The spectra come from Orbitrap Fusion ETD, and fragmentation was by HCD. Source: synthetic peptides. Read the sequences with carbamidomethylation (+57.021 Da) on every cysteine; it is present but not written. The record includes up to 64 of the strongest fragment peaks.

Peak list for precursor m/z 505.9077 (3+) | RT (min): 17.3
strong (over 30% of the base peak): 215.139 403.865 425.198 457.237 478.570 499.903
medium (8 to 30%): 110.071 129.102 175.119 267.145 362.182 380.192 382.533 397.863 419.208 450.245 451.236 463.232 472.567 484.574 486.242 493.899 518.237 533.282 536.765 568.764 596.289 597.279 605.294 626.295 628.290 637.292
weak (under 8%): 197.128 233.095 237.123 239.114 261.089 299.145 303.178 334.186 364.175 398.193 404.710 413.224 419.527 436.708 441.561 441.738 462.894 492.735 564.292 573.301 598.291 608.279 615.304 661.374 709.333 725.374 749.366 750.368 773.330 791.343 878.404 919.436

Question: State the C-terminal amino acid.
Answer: R = arginine.

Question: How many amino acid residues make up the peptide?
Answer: Number of residues: 11.

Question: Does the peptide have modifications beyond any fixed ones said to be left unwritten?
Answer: Reportable modification: yes; oxidation on M6 and oxidation on M8.

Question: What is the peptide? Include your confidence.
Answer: EIHTYM[+15.9949]KM[+15.9949]FQR - near certain, 99%

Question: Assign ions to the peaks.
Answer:
* 499.90 = precursor-H2O+++
* 425.20 = y9+++
* 215.14 = a2
* 637.29 = y9++
* 536.77 = y8-CH4SO++
* 450.25 = y3
* 568.76 = y8++
* 605.29 = y9-CH4SO++
* 533.28 = y4-CH4SO
* 484.57 = precursor-CH4SO+++
* 597.28 = y4
* 110.07 = imm. H
* 362.18 = b3-H2O
* 463.23 = b4-H2O
* 628.29 = y9-H2O++
* 486.24 = y7-CH4SO++
* 380.19 = b3
* 518.24 = y7++
* 175.12 = y1
* 267.15 = y4-CH4SO++
* 626.30 = b5-H2O
* 661.37 = y5-CH4SO
* 598.29 = y4 isotope
* 462.89 = y10+++
* 725.37 = y5
* 303.18 = y2
* 773.33 = b6-H2O
* 404.71 = y6-CH4SO++
* 791.34 = b6
* 299.15 = y4++
* 919.44 = b7
* 436.71 = y6++